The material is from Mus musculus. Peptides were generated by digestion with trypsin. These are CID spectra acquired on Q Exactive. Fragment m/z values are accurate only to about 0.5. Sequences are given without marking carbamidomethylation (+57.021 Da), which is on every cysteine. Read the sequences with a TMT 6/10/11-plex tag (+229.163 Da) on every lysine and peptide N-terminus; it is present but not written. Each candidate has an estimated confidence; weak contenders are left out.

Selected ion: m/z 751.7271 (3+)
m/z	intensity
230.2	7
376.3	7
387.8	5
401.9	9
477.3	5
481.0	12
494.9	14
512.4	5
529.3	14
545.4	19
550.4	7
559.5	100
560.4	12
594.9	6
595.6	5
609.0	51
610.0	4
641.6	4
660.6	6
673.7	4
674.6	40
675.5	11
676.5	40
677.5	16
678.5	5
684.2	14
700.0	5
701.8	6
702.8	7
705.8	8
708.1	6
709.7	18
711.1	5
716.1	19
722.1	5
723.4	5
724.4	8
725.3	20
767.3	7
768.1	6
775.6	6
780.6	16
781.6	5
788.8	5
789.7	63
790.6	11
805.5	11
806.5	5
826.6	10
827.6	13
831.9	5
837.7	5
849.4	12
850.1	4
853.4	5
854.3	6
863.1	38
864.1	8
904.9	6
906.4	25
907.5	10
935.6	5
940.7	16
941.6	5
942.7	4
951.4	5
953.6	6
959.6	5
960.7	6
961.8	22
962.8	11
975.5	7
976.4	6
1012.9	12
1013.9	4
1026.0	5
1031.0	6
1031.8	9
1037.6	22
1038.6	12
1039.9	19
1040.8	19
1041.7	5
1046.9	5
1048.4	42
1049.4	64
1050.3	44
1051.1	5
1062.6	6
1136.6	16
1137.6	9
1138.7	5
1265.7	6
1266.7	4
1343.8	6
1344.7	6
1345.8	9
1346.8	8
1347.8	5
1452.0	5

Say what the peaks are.
b3²⁺ at 401.9, b4²⁺ at 494.9, y4 at 529.3, b5²⁺ at 559.5, b6²⁺ at 609.0, b7²⁺ at 674.6, y5 at 676.5, y5 iso1 at 677.5, b8-H2O²⁺ at 716.1, b8²⁺ at 725.3, b9-H2O²⁺ at 780.6, b9²⁺ at 789.7, y6 at 805.5, y6 iso1 at 806.5, b10²⁺ at 863.1, y7 at 906.4, y7 iso1 at 907.5, a4 at 960.7, b12²⁺ at 975.5, y8 at 1037.6, y8 iso1 at 1038.6, b13²⁺ at 1039.9, y9 at 1136.6, y9 iso1 at 1137.6, y10 at 1265.7, y10 iso1 at 1266.7

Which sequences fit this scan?
1) TNKWEVMTEFPQER | 99%

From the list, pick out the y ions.
y4, y5, y6, y7, y8, y9 and y10.

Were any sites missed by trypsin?
1 found, after K3.